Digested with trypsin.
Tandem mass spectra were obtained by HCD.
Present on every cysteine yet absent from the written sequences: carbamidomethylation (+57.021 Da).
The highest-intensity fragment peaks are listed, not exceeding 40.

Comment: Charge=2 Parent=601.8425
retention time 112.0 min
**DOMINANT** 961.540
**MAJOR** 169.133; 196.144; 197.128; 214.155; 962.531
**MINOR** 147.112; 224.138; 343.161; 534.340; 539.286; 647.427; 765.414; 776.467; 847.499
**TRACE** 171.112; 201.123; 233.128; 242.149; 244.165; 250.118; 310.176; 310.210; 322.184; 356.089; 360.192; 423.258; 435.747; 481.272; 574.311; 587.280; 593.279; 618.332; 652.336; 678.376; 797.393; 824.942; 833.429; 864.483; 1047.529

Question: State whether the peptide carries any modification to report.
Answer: No modifications to list.

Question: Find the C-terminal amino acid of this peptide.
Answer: Lysine, i.e. K.

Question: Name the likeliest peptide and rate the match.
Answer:
1) QLPVLNDLYK, 99%

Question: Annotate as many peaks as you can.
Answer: 147.11 y1+ | 169.13 internal-PV-CO | 197.13 internal-PV | 214.16 a2+ | 224.14 b2-H2O+ | 242.15 b2+ | 310.18 y2+ | 310.21 internal-LPV | 343.16 internal-LND | 423.26 y3+ | 481.27 y8++ | 539.29 internal-PVLND | 652.34 y5+ | 765.41 y6+ | 864.48 y7+ | 961.54 y8+

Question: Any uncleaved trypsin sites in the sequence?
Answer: There are none.

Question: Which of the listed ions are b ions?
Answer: b2.

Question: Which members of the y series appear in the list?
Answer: y1, y2, y3, y5, y6, y7 and y8.

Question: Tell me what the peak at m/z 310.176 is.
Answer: What appears at m/z 310.176 is y2+, namely the last 2 residues (YK), charge 1+.